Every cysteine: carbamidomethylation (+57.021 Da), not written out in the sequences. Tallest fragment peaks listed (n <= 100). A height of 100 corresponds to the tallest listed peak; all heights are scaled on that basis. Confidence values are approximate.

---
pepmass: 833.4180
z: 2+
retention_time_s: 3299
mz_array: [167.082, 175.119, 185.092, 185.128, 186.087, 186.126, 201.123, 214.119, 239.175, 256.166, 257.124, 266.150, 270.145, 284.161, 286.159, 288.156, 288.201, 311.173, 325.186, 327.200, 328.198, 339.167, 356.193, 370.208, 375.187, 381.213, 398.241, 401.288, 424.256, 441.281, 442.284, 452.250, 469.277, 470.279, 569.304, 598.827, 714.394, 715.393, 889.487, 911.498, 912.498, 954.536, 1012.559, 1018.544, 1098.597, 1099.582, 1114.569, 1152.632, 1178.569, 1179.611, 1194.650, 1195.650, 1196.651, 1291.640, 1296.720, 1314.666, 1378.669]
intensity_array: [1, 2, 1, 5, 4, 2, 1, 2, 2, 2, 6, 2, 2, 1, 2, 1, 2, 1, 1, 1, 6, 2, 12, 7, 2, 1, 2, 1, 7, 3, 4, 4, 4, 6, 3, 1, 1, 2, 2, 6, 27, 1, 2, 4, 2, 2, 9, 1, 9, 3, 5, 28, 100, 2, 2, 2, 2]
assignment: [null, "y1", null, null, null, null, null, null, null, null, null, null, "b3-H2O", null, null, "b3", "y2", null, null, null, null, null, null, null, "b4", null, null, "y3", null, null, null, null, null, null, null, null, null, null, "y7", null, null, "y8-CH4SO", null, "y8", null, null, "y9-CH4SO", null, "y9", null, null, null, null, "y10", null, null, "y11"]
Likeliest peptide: SSLSICENNM(ox)IILR
How sure: 90%
Modified residues: oxidation on M10
Elemental formula: C68H120N20O24S2
Matched intensity: 13%
Backbone bonds with an ion: 8 of 13
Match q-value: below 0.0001
Species: Sordaria macrospora
Measured neutral mass: 1664.821 Da
Likely interfering peptide: IAANVPSVPTPEIQAR (2+), giving b2 at 185.13; b3 at 256.17; b4 at 370.21; b5 at 469.28; y8 at 911.50; y11 at 1194.65

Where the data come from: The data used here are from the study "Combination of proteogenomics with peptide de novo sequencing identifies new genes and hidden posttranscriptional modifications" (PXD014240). Species of origin: Sordaria macrospora. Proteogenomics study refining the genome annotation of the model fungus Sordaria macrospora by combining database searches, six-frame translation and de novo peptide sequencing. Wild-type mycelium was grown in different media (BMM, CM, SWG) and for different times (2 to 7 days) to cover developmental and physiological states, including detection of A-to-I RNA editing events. Conditions of this sample: strain: R19027 (wild type); genotype: wild type; genome: PRJNA391581; material: mycelium; time: 7 days; medium: BMM liquid medium; method: trypsin digestion, pH 8. The peptides come from proteins digested with trypsin.